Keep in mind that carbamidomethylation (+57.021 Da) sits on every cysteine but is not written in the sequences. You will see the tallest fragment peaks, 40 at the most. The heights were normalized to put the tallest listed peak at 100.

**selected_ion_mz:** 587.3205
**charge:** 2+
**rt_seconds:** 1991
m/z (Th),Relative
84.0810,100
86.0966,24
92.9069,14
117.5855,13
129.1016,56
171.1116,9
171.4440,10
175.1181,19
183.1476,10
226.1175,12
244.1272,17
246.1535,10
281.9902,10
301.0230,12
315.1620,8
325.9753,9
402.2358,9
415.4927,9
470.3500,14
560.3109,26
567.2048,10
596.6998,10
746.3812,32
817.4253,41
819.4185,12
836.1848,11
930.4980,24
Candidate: KDIAWGSQIR
Estimated probability: 99%
Molecular formula: C52H84N16O15; Calculated monoisotopic mass: 1172.6302 Da; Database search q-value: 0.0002; Order not shown by the fragments: K1-D2, G6-I9
Ions assigned:
| m/z | ion |
|---|---|
| 175.1181 | y1 |
| 560.3109 | y5 |
| 746.3812 | y6 |
| 817.4253 | y7 |
| 244.1272 | b2 |
| 226.1175 | b2-H2O |
| 84.0810 | imm. K-NH3 |
| 86.0966 | imm. L/I |

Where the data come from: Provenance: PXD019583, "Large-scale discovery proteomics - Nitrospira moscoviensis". The sample material stems from Nitrospira moscoviensis. Recorded for this sample: run type: fraction series; strain: M-1; genome: NZ_CP011801.1; material: cells; medium: NOB mineral salts medium with nitrite; setting: membrane bioreactor, steady state; extract: soluble protein fraction, high pH reversed-phase fractionated; fraction: high pH fraction 5. The peptides result from digestion with trypsin. Acquisition was done on Q Exactive.